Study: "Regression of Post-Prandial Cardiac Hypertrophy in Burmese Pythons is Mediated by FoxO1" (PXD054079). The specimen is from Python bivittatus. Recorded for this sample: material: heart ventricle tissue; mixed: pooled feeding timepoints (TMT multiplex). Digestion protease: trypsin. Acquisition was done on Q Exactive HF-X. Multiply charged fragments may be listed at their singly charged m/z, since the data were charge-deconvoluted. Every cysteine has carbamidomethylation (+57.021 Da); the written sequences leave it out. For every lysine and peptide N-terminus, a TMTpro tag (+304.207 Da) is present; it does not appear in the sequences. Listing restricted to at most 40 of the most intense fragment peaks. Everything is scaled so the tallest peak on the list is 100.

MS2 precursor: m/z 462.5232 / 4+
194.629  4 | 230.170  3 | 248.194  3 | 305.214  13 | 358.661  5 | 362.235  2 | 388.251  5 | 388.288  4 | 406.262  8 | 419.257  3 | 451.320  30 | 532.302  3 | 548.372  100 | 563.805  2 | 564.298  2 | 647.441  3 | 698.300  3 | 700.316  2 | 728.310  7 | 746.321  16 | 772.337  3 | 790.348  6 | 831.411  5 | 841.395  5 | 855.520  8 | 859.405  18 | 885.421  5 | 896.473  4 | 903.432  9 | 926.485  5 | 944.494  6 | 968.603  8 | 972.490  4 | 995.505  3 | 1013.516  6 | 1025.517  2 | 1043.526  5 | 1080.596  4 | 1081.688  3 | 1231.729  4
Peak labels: 451.320 [y1] | 548.372 [y2] | 647.441 [y3] | 406.262 [b1] | 790.348 [b5] | 903.432 [b6] | 532.302 [b3-H2O] | 772.337 [b5-H2O] | 885.421 [b6-H2O] | 305.214 [tag ion]
ID: TGSSELIALVPK, carrying an aluminium ion in place of three protons (+23.958 Da) at an undetermined site
Assignment confidence: probable, 90%
Source protein: PDZ and LIM domain protein 5-like (LOC103062788, A0A9F2WB60); Taxon: Python bivittatus